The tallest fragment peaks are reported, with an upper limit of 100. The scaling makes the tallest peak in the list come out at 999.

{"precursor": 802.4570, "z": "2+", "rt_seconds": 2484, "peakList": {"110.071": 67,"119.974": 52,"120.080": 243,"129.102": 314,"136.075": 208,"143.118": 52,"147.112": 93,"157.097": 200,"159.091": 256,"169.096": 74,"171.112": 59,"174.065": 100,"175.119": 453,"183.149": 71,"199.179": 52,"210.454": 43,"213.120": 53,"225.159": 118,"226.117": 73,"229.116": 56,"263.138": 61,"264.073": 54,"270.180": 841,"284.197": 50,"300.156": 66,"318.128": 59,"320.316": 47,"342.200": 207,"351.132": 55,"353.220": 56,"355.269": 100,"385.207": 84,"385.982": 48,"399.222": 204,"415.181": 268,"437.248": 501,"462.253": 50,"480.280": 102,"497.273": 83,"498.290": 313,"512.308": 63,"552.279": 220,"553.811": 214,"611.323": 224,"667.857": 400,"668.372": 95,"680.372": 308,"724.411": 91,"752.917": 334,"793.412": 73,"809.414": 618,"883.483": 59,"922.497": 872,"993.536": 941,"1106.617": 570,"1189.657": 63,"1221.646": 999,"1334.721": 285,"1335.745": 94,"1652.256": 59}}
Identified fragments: {"1221.646": "y10", "993.536": "y8", "922.497": "y7", "270.180": "b3", "809.414": "y6", "1106.617": "y9", "437.248": "y3", "175.119": "y1", "752.917": "y13²⁺", "129.102": "a2", "498.290": "b5", "680.372": "y5", "1334.721": "y11", "611.323": "y10²⁺", "552.279": "y4", "553.811": "y9²⁺", "136.075": "imm(Y)", "342.200": "LLD internal", "399.222": "GLLD internal", "157.097": "b2", "480.280": "b5-H2O", "724.411": "y12²⁺", "497.273": "y8²⁺", "300.156": "DLA internal", "263.138": "YV internal", "171.112": "GL internal", "229.116": "LD internal", "143.118": "GL-CO internal", "284.197": "GLL internal"}
Best match: VGLLDLALEKDYVR
Estimated probability: 0.99
Could also be: -
Chemical formula: C73H122N18O22; Mass error: +0.8 ppm; Species: Homo sapiens; Observed mass: 1602.899 Da; Order not fixed by the main ion series: Y12-V13

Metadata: The origin of the sample is Homo sapiens. The sample: material: urine; clinical group: healthy; extract: protein fraction (ultrafiltration retentate, digested); fraction: fraction 6; method: LC-MS/MS, Q Exactive. Fragmentation used: HCD.